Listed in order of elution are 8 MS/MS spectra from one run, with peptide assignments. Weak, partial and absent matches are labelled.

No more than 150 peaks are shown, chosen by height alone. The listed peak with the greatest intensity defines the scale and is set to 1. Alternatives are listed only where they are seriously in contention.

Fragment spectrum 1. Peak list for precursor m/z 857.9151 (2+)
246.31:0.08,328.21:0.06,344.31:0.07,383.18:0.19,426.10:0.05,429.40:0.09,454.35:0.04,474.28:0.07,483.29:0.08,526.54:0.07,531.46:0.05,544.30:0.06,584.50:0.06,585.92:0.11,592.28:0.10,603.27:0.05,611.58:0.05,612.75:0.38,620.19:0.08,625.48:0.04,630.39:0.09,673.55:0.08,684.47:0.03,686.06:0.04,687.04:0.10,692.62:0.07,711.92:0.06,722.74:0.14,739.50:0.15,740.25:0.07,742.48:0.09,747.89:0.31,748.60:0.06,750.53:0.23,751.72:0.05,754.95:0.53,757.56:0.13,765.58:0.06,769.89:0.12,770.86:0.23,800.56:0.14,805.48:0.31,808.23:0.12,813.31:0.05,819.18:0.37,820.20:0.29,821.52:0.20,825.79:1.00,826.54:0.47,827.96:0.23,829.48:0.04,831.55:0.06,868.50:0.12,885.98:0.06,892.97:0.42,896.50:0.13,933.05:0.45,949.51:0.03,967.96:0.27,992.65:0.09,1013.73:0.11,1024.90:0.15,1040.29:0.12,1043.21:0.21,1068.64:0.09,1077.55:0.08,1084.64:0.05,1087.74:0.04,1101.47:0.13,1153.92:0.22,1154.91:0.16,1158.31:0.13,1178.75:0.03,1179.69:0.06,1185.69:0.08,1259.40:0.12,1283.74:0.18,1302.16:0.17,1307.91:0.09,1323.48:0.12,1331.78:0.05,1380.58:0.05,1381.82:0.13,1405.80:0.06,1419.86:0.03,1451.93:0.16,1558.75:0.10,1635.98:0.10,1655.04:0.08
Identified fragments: 246.31 is y2+, 531.46 is y5+, 544.30 is b7-H2O+, 584.50 is y6-H2O+, 673.55 is b8-H2O+, 739.50 is y7+, 748.60 is b9+, 829.48 is b10-H2O+, 868.50 is y8+, 967.96 is y9+, 1024.90 is y10+, 1153.92 is y11+, 1154.91 is y11+ isotope, 1283.74 is b14+, 1451.93 is b16-H2O+
Sequence: AGAASGM(ox)EGVEHAVSVAR (90%)
PTMs: oxidation on M7
Source protein: Plant-type L-asparaginase (JK351_04110, A0A8T5BZ86)
Position in protein: 80-97
Observed mass: 1713.816 Da

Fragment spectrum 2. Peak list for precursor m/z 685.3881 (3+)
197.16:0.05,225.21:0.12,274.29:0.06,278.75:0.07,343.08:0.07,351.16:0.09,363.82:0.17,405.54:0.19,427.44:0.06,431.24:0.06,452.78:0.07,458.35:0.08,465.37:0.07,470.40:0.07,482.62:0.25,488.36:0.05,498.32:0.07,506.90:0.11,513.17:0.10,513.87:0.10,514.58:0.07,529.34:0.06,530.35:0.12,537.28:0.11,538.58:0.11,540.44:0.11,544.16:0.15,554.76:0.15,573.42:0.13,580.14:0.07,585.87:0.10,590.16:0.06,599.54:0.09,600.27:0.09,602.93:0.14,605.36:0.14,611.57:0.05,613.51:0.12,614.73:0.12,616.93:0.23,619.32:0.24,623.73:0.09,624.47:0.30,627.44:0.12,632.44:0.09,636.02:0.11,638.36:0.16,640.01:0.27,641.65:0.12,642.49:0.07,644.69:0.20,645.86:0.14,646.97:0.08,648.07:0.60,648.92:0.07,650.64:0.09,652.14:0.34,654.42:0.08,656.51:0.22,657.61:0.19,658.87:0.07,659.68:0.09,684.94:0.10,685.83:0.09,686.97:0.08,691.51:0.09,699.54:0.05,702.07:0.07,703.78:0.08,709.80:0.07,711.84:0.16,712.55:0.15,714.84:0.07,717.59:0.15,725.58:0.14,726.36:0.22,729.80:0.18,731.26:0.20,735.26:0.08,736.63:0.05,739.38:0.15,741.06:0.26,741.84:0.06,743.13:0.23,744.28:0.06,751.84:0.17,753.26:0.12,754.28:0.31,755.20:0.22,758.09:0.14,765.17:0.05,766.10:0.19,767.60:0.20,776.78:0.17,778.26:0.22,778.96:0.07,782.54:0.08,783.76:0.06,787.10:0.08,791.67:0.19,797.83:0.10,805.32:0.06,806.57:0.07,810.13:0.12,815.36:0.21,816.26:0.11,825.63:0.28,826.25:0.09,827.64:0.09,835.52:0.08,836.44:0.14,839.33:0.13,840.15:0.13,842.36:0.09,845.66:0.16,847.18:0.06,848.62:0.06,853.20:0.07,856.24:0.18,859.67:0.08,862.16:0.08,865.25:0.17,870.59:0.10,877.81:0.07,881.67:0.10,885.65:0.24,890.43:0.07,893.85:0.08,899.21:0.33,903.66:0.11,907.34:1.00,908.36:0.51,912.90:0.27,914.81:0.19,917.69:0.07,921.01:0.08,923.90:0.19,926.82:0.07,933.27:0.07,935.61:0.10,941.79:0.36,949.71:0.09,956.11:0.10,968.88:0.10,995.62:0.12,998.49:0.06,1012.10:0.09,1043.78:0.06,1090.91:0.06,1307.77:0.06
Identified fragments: 225.21 is b2-NH3+, 458.35 is b9++, 627.44 is y5+, 632.44 is b6+, 648.07 is y18+++, 711.84 is y13++, 726.36 is y6+, 825.63 is y16++, 907.34 is y17++, 1043.78 is b10+
Sequence: LKYGGISVPQAVDVAPQRR (65%); else something unlisted (35%)
Observed mass: 2053.142 Da

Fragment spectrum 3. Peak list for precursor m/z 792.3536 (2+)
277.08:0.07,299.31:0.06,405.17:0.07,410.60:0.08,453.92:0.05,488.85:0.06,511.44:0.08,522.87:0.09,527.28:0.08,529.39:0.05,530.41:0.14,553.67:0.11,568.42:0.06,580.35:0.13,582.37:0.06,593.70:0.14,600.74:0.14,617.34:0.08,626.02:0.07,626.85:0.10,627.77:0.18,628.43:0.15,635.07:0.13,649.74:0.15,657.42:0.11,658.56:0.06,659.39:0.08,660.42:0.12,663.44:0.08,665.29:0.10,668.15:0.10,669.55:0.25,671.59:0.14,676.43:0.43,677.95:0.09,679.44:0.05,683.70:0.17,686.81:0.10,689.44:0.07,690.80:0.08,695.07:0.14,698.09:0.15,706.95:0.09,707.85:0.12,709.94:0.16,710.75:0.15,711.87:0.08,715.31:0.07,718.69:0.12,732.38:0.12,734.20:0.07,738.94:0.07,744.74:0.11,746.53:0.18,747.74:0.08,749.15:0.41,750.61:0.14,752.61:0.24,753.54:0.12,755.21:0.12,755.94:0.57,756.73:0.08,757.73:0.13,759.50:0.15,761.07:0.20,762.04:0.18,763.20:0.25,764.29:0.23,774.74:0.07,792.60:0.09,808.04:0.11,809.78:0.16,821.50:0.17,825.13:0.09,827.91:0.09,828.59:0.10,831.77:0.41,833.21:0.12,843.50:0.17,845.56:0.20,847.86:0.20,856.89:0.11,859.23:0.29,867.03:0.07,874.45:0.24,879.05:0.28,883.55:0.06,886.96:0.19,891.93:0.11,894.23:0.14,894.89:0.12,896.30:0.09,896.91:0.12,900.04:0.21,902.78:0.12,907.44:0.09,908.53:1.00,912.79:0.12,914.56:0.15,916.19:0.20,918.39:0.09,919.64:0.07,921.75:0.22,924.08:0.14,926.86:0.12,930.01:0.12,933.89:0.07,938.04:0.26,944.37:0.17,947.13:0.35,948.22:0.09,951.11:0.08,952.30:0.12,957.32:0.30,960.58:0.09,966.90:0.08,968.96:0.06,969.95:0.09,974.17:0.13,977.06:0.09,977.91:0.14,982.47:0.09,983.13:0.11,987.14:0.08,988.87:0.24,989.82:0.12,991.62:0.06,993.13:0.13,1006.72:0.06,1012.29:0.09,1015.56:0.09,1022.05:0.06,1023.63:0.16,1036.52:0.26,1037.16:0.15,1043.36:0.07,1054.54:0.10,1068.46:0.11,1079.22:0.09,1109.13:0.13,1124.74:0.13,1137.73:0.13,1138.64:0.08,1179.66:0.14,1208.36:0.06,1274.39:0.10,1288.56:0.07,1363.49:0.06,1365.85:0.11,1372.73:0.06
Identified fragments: 405.17 is y3+, 530.41 is b5-H2O+, 568.42 is y4+, 659.39 is b6-NH3+, 676.43 is b6+, 908.53 is y8+, 1036.52 is y9+, 1137.73 is y10+, 1138.64 is y10+ isotope, 1179.66 is b11+
Sequence: AVFETQPGDAYWAE (40%); else something unlisted (60%)
Observed mass: 1582.693 Da

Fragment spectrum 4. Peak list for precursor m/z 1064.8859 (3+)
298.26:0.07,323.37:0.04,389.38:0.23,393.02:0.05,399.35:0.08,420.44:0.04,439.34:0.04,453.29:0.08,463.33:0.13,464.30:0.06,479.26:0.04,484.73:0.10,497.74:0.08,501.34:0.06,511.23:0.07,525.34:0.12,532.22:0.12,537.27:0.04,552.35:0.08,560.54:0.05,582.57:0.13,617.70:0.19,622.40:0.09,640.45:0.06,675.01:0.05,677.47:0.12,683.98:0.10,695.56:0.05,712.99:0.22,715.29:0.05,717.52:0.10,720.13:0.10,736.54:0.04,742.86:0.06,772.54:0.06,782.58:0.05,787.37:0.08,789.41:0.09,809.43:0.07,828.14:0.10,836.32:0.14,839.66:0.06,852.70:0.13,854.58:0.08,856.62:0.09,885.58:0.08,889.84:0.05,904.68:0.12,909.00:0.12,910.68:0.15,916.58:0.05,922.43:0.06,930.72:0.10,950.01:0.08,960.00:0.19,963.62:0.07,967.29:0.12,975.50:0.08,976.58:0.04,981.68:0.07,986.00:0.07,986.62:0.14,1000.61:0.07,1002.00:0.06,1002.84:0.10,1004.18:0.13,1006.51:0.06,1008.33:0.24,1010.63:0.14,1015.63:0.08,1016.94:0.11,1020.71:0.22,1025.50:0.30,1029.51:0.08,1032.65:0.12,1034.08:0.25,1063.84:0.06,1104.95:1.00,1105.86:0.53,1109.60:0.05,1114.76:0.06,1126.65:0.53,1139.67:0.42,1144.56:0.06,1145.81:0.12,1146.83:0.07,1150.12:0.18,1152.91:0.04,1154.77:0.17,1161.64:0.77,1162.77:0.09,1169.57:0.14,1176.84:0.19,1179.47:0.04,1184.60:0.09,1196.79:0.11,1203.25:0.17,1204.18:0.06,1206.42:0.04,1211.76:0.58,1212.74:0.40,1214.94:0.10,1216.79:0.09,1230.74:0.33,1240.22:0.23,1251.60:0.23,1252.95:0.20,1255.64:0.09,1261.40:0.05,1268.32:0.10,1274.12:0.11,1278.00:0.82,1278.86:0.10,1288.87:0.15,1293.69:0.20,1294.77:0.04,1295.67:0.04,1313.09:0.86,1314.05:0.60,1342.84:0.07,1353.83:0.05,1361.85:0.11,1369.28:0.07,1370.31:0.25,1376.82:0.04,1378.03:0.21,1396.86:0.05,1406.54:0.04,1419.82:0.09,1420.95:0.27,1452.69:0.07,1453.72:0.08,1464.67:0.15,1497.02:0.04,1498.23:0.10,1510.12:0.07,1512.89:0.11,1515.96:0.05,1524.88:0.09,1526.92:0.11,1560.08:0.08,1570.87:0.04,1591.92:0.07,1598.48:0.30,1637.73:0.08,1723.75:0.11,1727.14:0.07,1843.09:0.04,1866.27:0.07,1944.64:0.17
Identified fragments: 389.38 is y3+, 622.40 is b7-H2O+, 640.45 is b7+, 789.41 is y7+, 1008.33 is y27+++, 1020.71 is y17++, 1029.51 is y9-NH3+, 1104.95 is y19++, 1145.81 is y10+, 1146.83 is y10+ isotope, 1211.76 is y21++, 1230.74 is b23++, 1268.32 is y22-H2O++, 1288.87 is b24++, 1313.09 is y23++, 1369.28 is y24++, 1396.86 is y12+, 1419.82 is y25++
Sequence: LGPSTLAMTLPAEWAKEHNVEKGDEVTIR (90%)
PTMs: none
Source protein: AbrB/MazE/SpoVT family DNA-binding domain-containing protein (FQA18_03420, A0A558GDY4)
Position in protein: 9-37
Observed mass: 3191.636 Da

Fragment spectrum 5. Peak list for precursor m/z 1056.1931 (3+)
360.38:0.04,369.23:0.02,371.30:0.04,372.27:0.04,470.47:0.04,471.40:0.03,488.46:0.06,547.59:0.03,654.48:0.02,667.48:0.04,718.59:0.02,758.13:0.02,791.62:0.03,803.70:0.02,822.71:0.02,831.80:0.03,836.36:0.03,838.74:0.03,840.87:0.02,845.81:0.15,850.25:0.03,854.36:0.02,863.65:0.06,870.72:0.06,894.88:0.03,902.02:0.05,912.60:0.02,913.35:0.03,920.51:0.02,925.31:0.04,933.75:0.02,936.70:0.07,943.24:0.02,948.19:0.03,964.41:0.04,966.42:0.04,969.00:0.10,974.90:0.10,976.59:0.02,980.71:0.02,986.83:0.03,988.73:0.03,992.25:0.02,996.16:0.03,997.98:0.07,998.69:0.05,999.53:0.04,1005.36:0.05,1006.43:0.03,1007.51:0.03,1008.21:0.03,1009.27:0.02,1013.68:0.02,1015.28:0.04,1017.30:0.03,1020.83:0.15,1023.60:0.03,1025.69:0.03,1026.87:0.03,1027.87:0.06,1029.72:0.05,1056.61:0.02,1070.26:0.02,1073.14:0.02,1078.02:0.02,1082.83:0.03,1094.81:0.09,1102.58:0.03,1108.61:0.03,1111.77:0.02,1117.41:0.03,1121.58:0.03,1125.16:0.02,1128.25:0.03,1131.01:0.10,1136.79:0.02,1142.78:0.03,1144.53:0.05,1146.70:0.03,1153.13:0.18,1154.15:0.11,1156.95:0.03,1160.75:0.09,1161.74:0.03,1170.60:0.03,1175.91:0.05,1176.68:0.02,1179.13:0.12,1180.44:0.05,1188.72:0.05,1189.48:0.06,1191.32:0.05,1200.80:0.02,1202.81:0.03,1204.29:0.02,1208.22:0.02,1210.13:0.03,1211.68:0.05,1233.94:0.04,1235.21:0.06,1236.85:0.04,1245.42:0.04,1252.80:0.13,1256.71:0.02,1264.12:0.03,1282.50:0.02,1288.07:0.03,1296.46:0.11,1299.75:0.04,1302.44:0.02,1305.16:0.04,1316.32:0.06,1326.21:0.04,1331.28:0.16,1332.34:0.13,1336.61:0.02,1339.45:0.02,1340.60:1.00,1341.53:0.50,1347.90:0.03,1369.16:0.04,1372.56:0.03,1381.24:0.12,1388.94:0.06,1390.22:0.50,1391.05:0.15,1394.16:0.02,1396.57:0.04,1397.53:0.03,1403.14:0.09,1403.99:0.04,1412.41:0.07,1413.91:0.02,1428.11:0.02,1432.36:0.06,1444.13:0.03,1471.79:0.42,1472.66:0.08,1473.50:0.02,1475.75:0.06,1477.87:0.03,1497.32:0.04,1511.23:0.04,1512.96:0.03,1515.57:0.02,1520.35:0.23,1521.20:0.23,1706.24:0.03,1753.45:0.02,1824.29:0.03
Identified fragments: 845.81 is b14++, 964.41 is b8+, 974.90 is y19++, 1131.01 is b19++, 1160.75 is y12+, 1161.74 is y12+ isotope, 1179.13 is b20-H2O++, 1252.80 is b21++, 1331.28 is y25-H2O++, 1340.60 is y25++, 1403.14 is b25-H2O++ or b25-NH3++
Sequence: KPYVPYDTVRIEVEFGLPRDEGSSSPASA (65%); else something unlisted (35%)
Observed mass: 3165.557 Da

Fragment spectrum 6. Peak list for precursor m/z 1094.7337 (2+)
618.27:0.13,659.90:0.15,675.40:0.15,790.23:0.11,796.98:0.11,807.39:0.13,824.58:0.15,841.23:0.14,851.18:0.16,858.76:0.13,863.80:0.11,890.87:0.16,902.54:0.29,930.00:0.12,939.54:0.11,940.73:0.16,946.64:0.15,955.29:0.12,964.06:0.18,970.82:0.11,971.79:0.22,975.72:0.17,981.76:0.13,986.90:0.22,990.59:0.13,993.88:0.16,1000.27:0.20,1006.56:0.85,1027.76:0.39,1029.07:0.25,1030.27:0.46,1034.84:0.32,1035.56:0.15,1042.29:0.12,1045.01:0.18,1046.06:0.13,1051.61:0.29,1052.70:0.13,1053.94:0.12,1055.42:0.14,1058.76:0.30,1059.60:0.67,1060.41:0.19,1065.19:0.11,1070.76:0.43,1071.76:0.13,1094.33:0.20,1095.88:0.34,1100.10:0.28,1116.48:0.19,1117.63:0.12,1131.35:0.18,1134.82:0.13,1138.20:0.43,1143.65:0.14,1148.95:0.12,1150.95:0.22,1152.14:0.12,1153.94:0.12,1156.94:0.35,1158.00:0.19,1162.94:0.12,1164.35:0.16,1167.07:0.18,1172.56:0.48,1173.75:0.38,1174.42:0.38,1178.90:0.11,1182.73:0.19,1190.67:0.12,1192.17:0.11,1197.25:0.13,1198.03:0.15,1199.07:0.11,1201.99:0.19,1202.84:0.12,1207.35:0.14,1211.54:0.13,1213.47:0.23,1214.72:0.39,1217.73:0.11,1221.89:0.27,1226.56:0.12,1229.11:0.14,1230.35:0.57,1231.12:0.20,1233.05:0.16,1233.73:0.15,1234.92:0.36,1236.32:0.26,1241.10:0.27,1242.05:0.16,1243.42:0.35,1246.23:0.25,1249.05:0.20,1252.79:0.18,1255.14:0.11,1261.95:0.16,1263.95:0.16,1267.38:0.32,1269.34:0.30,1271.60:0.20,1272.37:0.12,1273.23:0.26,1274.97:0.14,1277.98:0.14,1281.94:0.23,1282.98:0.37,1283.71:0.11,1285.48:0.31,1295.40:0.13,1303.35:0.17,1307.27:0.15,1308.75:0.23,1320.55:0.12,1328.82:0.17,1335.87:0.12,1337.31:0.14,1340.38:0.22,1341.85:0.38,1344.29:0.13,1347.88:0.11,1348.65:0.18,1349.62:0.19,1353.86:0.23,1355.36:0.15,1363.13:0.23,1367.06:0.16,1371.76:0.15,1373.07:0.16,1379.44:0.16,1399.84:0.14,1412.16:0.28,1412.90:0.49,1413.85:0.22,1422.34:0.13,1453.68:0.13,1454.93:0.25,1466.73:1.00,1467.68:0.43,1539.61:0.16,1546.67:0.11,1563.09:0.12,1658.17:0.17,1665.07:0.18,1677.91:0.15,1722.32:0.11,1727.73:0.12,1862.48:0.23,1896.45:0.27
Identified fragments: none
Sequence: unassigned
Observed mass: 2187.453 Da

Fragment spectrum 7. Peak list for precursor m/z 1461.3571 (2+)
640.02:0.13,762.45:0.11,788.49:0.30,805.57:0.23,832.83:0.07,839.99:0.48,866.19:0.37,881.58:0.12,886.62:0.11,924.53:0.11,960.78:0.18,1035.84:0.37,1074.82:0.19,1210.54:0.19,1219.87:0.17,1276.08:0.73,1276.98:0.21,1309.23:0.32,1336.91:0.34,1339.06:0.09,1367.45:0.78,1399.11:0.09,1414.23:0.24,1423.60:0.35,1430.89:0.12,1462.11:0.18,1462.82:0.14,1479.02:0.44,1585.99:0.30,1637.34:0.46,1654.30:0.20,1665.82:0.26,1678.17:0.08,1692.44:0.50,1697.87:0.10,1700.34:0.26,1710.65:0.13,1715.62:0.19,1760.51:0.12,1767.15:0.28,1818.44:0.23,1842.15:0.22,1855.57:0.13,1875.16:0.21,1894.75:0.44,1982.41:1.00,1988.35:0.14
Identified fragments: none
Sequence: no confident match
Observed mass: 2920.700 Da

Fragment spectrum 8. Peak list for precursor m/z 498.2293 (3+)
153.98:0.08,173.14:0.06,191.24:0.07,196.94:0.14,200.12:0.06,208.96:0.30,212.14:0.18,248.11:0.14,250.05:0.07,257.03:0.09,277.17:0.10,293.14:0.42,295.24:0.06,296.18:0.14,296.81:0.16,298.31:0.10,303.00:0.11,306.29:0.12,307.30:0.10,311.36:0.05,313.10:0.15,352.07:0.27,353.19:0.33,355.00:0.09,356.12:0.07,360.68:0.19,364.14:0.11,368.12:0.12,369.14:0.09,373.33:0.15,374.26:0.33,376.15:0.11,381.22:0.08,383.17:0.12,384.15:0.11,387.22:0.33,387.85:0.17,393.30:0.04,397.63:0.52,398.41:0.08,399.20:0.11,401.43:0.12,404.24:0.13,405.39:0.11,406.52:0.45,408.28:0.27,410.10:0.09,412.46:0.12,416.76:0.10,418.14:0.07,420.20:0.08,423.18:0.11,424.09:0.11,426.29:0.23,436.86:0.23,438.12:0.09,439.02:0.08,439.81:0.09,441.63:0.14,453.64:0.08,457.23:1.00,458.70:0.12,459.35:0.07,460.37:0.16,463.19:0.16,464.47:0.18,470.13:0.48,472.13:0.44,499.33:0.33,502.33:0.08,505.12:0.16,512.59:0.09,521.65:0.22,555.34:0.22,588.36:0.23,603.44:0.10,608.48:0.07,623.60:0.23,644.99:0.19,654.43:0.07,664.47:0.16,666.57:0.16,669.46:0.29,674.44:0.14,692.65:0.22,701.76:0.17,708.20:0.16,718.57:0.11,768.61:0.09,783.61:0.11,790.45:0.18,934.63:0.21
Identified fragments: none
Sequence: unidentified
Observed mass: 1491.666 Da

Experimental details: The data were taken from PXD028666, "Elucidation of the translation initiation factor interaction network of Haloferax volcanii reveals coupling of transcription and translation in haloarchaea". The origin of the sample is Haloferax volcanii. The study maps the protein-protein interaction network of archaeal translation initiation factors and RNA polymerase subunits in Haloferax volcanii. N-terminally His6-tagged baits were overproduced in deletion or wild-type strains, affinity isolated under high salt, and co-isolated proteins identified by LC-MS/MS, with DHFR-overproducing and empty-vector strains as negative controls, in three biological replicates. Experimental condition: material: cytoplasmic extract, nickel affinity eluate; extract: His6-tag co-affinity isolation, tryptic digest. The peptides result from digestion with trypsin. Precursors were fragmented using CID; instrument: LTQ Orbitrap Velos. Fragment m/z values are accurate only to about 0.5.